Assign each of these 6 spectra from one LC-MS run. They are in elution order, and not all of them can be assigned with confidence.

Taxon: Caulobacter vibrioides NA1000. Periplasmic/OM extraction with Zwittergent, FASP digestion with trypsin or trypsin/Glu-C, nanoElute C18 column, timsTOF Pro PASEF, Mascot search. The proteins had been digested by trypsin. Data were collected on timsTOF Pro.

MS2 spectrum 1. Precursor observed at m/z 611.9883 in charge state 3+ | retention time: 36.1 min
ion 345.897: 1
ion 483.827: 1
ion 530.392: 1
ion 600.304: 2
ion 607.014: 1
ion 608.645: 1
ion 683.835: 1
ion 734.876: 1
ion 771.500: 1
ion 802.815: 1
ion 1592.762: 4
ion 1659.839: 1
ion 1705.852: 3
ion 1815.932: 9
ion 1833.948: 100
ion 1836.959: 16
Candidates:
1) KLLDQGQAGDNVGVLLR plus a calcium ion in place of two protons (+37.947 Da), site not determined	35%
2) another sequence or form	65%
Peak identities:
ion 345.897: 1 (none)
ion 483.827: 1 (none)
ion 530.392: 1 (none)
ion 600.304: 2 (none)
ion 607.014: 1 (none)
ion 608.645: 1 (none)
ion 683.835: 1 (none)
ion 734.876: 1 (none)
ion 771.500: 1 (none)
ion 802.815: 1 (none)
ion 1592.762: 4 (y(15))
ion 1659.839: 1 (b(16))
ion 1705.852: 3 (y(16))
ion 1815.932: 9 (none)
ion 1833.948: 100 (precursor)
ion 1836.959: 16 (none)

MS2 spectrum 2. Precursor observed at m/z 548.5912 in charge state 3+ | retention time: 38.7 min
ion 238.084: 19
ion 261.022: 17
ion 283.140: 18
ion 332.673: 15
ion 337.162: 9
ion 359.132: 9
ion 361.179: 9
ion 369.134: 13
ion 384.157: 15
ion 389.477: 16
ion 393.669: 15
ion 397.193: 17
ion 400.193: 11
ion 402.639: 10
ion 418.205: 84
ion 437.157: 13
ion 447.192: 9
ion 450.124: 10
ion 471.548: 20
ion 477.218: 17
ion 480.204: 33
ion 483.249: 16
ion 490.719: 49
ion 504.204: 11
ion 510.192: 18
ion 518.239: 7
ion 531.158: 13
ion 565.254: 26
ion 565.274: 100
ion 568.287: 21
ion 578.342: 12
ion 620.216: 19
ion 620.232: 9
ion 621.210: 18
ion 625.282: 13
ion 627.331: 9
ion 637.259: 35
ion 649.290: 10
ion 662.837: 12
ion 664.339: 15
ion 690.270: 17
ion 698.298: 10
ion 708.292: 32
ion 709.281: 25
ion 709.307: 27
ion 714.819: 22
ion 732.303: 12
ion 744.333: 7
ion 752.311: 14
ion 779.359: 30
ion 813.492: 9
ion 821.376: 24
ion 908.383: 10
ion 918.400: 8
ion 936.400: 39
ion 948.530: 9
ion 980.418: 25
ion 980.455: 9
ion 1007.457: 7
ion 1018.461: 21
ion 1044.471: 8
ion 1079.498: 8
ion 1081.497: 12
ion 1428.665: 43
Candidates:
1) TLQNAEAIDVFGEGR + an aluminium ion in place of three protons (+23.958 Da) (site open)	40%
2) another sequence or form	60%
Peak identities:
ion 238.084: 19 (none)
ion 261.022: 17 (none)
ion 283.140: 18 (y(5)^2)
ion 332.673: 15 (y(6)^2)
ion 337.162: 9 (none)
ion 359.132: 9 (none)
ion 361.179: 9 (y(3))
ion 369.134: 13 (none)
ion 384.157: 15 (none)
ion 389.477: 16 (none)
ion 393.669: 15 (none)
ion 397.193: 17 (none)
ion 400.193: 11 (y(4)-H2O)
ion 402.639: 10 (none)
ion 418.205: 84 (y(4))
ion 437.157: 13 (none)
ion 447.192: 9 (none)
ion 450.124: 10 (none)
ion 471.548: 20 (none)
ion 477.218: 17 (none)
ion 480.204: 33 (none)
ion 483.249: 16 (none)
ion 490.719: 49 (none)
ion 504.204: 11 (none)
ion 510.192: 18 (none)
ion 518.239: 7 (none)
ion 531.158: 13 (none)
ion 565.254: 26 (none)
ion 565.274: 100 (y(5))
ion 568.287: 21 (none)
ion 578.342: 12 (none)
ion 620.216: 19 (none)
ion 620.232: 9 (none)
ion 621.210: 18 (none)
ion 625.282: 13 (none)
ion 627.331: 9 (none)
ion 637.259: 35 (none)
ion 649.290: 10 (none)
ion 662.837: 12 (none)
ion 664.339: 15 (y(6))
ion 690.270: 17 (none)
ion 698.298: 10 (none)
ion 708.292: 32 (none)
ion 709.281: 25 (none)
ion 709.307: 27 (none)
ion 714.819: 22 (none)
ion 732.303: 12 (none)
ion 744.333: 7 (none)
ion 752.311: 14 (b(7))
ion 779.359: 30 (y(7))
ion 813.492: 9 (none)
ion 821.376: 24 (none)
ion 908.383: 10 (none)
ion 918.400: 8 (none)
ion 936.400: 39 (none)
ion 948.530: 9 (none)
ion 980.418: 25 (b(9))
ion 980.455: 9 (none)
ion 1007.457: 7 (none)
ion 1018.461: 21 (none)
ion 1044.471: 8 (none)
ion 1079.498: 8 (b(10))
ion 1081.497: 12 (none)
ion 1428.665: 43 (none)

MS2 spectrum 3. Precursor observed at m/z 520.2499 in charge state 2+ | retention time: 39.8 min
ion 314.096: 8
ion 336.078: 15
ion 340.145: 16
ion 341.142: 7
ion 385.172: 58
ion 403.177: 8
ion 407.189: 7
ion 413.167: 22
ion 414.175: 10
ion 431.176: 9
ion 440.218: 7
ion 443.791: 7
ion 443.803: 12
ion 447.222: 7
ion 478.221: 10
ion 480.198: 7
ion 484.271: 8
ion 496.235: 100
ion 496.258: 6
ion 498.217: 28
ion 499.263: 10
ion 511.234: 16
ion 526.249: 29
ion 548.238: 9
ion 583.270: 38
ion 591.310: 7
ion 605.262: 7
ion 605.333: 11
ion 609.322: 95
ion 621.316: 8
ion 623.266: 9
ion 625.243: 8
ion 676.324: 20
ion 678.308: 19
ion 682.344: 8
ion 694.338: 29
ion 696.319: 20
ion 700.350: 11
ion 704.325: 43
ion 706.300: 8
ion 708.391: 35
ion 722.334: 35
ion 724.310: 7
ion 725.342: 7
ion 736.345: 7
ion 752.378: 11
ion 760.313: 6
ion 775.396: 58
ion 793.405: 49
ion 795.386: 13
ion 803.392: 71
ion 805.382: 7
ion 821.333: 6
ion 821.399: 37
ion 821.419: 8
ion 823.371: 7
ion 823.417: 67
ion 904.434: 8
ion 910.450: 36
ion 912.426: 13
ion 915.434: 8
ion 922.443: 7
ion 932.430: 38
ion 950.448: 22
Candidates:
1) ESDVLGVVEA, carrying a sodium ion in place of a proton (+21.982 Da) at an undetermined site	90%
Peak identities:
ion 314.096: 8 (b(3)-H2O)
ion 336.078: 15 (none)
ion 340.145: 16 (y(3))
ion 341.142: 7 (none)
ion 385.172: 58 (none)
ion 403.177: 8 (none)
ion 407.189: 7 (GVVE[Cation:Na] internal)
ion 413.167: 22 (b(4)-H2O)
ion 414.175: 10 (none)
ion 431.176: 9 (b(4))
ion 440.218: 7 (none)
ion 443.791: 7 (none)
ion 443.803: 12 (none)
ion 447.222: 7 (none)
ion 478.221: 10 (y(5)-H2O)
ion 480.198: 7 (none)
ion 484.271: 8 (none)
ion 496.235: 100 (y(5))
ion 496.258: 6 (none)
ion 498.217: 28 (none)
ion 499.263: 10 (none)
ion 511.234: 16 (none)
ion 526.249: 29 (b(5)-H2O)
ion 548.238: 9 (none)
ion 583.270: 38 (b(6)-H2O)
ion 591.310: 7 (y(6)-H2O)
ion 605.262: 7 (none)
ion 605.333: 11 (none)
ion 609.322: 95 (y(6))
ion 621.316: 8 (none)
ion 623.266: 9 (none)
ion 625.243: 8 (none)
ion 676.324: 20 (none)
ion 678.308: 19 (none)
ion 682.344: 8 (b(7)-H2O)
ion 694.338: 29 (none)
ion 696.319: 20 (none)
ion 700.350: 11 (b(7))
ion 704.325: 43 (none)
ion 706.300: 8 (none)
ion 708.391: 35 (y(7))
ion 722.334: 35 (none)
ion 724.310: 7 (none)
ion 725.342: 7 (none)
ion 736.345: 7 (none)
ion 752.378: 11 (none)
ion 760.313: 6 (none)
ion 775.396: 58 (none)
ion 793.405: 49 (none)
ion 795.386: 13 (none)
ion 803.392: 71 (none)
ion 805.382: 7 (none)
ion 821.333: 6 (none)
ion 821.399: 37 (none)
ion 821.419: 8 (none)
ion 823.371: 7 (none)
ion 823.417: 67 (y(8))
ion 904.434: 8 (none)
ion 910.450: 36 (y(9))
ion 912.426: 13 (none)
ion 915.434: 8 (none)
ion 922.443: 7 (a(9))
ion 932.430: 38 (b(9)-H2O)
ion 950.448: 22 (b(9))

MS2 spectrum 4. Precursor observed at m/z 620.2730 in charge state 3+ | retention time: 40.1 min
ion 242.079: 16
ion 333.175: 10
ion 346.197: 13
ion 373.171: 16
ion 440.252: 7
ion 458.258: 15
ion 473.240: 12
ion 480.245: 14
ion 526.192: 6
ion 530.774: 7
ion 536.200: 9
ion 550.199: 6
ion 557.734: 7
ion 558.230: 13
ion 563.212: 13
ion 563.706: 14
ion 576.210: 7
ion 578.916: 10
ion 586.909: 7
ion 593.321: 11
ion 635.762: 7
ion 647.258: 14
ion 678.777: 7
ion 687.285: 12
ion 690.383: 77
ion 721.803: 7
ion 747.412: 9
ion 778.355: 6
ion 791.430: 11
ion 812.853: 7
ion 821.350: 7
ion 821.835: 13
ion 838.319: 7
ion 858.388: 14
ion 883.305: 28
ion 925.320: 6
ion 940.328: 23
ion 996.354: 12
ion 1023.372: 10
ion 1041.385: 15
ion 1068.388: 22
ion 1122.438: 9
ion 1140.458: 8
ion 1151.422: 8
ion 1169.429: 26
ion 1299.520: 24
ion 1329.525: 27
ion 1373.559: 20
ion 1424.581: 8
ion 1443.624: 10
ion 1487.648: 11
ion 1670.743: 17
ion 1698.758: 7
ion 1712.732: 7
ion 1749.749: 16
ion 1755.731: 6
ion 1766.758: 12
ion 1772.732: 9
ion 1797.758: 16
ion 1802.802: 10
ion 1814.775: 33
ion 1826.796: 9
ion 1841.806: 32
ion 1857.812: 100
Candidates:
1) GSDLLSEQGQTPLFDAK plus an iron(III) ion in place of three protons (+52.911 Da), site not determined	90%
Peak identities:
ion 242.079: 16 (b(3)-H2O)
ion 333.175: 10 (y(3))
ion 346.197: 13 (none)
ion 373.171: 16 (b(4))
ion 440.252: 7 (QTPL internal)
ion 458.258: 15 (none)
ion 473.240: 12 (PLFD internal)
ion 480.245: 14 (y(4))
ion 526.192: 6 (none)
ion 530.774: 7 (none)
ion 536.200: 9 (none)
ion 550.199: 6 (none)
ion 557.734: 7 (none)
ion 558.230: 13 (none)
ion 563.212: 13 (none)
ion 563.706: 14 (none)
ion 576.210: 7 (none)
ion 578.916: 10 (none)
ion 586.909: 7 (none)
ion 593.321: 11 (y(5))
ion 635.762: 7 (none)
ion 647.258: 14 (none)
ion 678.777: 7 (y(12)-NH3^2)
ion 687.285: 12 (y(12)^2)
ion 690.383: 77 (y(6))
ion 721.803: 7 (none)
ion 747.412: 9 (none)
ion 778.355: 6 (none)
ion 791.430: 11 (y(7))
ion 812.853: 7 (none)
ion 821.350: 7 (none)
ion 821.835: 13 (none)
ion 838.319: 7 (none)
ion 858.388: 14 (none)
ion 883.305: 28 (b(8))
ion 925.320: 6 (none)
ion 940.328: 23 (b(9))
ion 996.354: 12 (none)
ion 1023.372: 10 (none)
ion 1041.385: 15 (none)
ion 1068.388: 22 (b(10))
ion 1122.438: 9 (none)
ion 1140.458: 8 (none)
ion 1151.422: 8 (b(11)-H2O)
ion 1169.429: 26 (b(11))
ion 1299.520: 24 (none)
ion 1329.525: 27 (none)
ion 1373.559: 20 (y(12))
ion 1424.581: 8 (none)
ion 1443.624: 10 (none)
ion 1487.648: 11 (none)
ion 1670.743: 17 (none)
ion 1698.758: 7 (none)
ion 1712.732: 7 (b(16))
ion 1749.749: 16 (none)
ion 1755.731: 6 (none)
ion 1766.758: 12 (none)
ion 1772.732: 9 (none)
ion 1797.758: 16 (none)
ion 1802.802: 10 (none)
ion 1814.775: 33 (none)
ion 1826.796: 9 (none)
ion 1841.806: 32 (none)
ion 1857.812: 100 (none)

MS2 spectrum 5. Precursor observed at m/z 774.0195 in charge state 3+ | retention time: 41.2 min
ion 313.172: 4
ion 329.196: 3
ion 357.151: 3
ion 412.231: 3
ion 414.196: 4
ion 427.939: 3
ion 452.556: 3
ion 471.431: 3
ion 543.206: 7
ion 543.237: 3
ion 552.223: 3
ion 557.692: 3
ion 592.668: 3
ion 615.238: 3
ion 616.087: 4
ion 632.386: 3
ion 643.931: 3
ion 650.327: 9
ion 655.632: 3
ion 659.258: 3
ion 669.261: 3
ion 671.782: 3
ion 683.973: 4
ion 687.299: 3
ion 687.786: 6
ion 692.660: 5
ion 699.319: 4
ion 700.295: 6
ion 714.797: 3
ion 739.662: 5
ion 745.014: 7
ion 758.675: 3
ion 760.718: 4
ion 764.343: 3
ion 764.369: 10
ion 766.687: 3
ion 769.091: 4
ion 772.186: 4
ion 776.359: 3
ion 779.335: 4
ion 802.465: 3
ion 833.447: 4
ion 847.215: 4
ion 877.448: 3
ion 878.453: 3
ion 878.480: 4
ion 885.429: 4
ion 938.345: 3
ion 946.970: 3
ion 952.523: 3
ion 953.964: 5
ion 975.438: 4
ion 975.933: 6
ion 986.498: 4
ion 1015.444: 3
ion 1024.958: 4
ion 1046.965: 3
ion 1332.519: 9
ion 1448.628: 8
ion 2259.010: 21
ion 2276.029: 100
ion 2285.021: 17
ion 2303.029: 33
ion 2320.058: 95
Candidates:
1) VENALDKDYQTILNYGTPGR and an iron(III) ion in place of three protons (+52.911 Da), position not fixed by the fragments	40%
2) another sequence or form	60%
Peak identities:
ion 313.172: 4 (none)
ion 329.196: 3 (y(3))
ion 357.151: 3 (none)
ion 412.231: 3 (y(4)-H2O)
ion 414.196: 4 (b(4))
ion 427.939: 3 (none)
ion 452.556: 3 (none)
ion 471.431: 3 (none)
ion 543.206: 7 (none)
ion 543.237: 3 (none)
ion 552.223: 3 (none)
ion 557.692: 3 (none)
ion 592.668: 3 (none)
ion 615.238: 3 (b(10)^2)
ion 616.087: 4 (none)
ion 632.386: 3 (none)
ion 643.931: 3 (none)
ion 650.327: 9 (y(6))
ion 655.632: 3 (none)
ion 659.258: 3 (none)
ion 669.261: 3 (none)
ion 671.782: 3 (none)
ion 683.973: 4 (none)
ion 687.299: 3 (none)
ion 687.786: 6 (none)
ion 692.660: 5 (none)
ion 699.319: 4 (none)
ion 700.295: 6 (none)
ion 714.797: 3 (none)
ion 739.662: 5 (none)
ion 745.014: 7 (none)
ion 758.675: 3 (none)
ion 760.718: 4 (none)
ion 764.343: 3 (none)
ion 764.369: 10 (y(7))
ion 766.687: 3 (none)
ion 769.091: 4 (none)
ion 772.186: 4 (none)
ion 776.359: 3 (none)
ion 779.335: 4 (none)
ion 802.465: 3 (none)
ion 833.447: 4 (none)
ion 847.215: 4 (none)
ion 877.448: 3 (y(8))
ion 878.453: 3 (y(8) 13C)
ion 878.480: 4 (none)
ion 885.429: 4 (none)
ion 938.345: 3 (b(8))
ion 946.970: 3 (none)
ion 952.523: 3 (none)
ion 953.964: 5 (none)
ion 975.438: 4 (none)
ion 975.933: 6 (none)
ion 986.498: 4 (none)
ion 1015.444: 3 (none)
ion 1024.958: 4 (none)
ion 1046.965: 3 (none)
ion 1332.519: 9 (none)
ion 1448.628: 8 (none)
ion 2259.010: 21 (none)
ion 2276.029: 100 (none)
ion 2285.021: 17 (none)
ion 2303.029: 33 (none)
ion 2320.058: 95 (precursor)

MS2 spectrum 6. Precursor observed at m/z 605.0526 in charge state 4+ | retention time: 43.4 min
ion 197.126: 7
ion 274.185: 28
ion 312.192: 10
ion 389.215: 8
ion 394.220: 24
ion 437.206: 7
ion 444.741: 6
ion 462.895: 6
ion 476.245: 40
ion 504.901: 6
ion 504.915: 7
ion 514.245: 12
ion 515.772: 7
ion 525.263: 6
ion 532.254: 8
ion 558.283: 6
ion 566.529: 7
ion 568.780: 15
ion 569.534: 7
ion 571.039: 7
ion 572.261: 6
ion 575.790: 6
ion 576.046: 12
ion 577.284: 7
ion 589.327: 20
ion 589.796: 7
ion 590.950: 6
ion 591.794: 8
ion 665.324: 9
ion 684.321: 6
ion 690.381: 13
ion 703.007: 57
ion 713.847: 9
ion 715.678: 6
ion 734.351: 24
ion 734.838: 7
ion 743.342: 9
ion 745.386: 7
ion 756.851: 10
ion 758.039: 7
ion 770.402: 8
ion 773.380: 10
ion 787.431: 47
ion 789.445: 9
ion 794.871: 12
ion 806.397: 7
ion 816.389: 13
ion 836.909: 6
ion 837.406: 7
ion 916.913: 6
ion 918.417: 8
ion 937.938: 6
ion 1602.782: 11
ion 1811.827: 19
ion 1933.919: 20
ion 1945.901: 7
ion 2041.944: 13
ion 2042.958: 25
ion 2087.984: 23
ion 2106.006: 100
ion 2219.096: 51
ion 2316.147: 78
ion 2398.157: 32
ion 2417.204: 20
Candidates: none found